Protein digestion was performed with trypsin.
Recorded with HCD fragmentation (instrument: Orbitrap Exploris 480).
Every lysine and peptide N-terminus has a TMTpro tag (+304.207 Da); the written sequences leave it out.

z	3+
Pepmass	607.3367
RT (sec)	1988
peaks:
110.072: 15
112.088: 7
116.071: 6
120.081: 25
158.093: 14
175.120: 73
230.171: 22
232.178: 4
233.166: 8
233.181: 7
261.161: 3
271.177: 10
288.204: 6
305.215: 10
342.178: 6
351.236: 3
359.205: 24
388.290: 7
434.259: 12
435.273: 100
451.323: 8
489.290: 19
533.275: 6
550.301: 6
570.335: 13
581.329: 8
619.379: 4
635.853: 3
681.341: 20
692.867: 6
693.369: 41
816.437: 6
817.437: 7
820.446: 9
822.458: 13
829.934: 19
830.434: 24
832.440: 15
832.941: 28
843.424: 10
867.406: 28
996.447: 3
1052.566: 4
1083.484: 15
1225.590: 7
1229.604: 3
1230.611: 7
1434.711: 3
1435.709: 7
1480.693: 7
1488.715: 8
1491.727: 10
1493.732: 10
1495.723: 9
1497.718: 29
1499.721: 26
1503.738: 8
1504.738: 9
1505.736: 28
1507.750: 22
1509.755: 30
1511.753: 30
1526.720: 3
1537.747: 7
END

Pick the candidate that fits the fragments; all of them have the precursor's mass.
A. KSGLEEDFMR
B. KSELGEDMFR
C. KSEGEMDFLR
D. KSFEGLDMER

C, i.e. KSEGEMDFLR.

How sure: high, 99%
Labelled peaks:
* 175.120 = y1
* 288.204 = y2
* 435.273 = y3
* 550.301 = y4
* 681.341 = y5
* 867.406 = y7
* 996.447 = y8
* 1083.484 = y9
* 570.335 = b5 2+
* 635.853 = b6 2+
* 693.369 = b7 2+
* 158.093 = y1-NH3
* 271.177 = y2-NH3
* 533.275 = y4-NH3
* 112.088 = immonium R-NH3
* 120.081 = immonium F
* 305.215 = intact tag